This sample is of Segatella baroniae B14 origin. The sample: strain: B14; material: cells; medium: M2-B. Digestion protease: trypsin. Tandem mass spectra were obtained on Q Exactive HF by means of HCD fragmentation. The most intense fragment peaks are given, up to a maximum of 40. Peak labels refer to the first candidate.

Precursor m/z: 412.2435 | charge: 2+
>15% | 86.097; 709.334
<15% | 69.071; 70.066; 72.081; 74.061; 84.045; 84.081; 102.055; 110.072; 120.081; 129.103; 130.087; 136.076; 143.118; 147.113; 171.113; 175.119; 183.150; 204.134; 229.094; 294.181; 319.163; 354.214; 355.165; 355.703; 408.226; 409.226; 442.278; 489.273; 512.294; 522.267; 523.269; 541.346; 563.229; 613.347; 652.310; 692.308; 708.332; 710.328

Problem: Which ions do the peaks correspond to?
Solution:
y1+ +R: 175.12
y4+ +SLH: 512.29
y5+ +T: 613.35
y6++ +P: 355.70
b3-H2O+: 294.18
a2+: 183.15
Imm-P: 70.07
Imm-T: 74.06
Imm-L/I: 86.10
Imm-H: 110.07

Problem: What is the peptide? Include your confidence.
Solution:
1. LPTSLHR, probability 95%

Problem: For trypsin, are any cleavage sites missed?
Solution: No.

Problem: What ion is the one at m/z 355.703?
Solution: The ion at m/z 355.703 is y6++, corresponding to the last 6 residues (PTSLHR), charge 2+.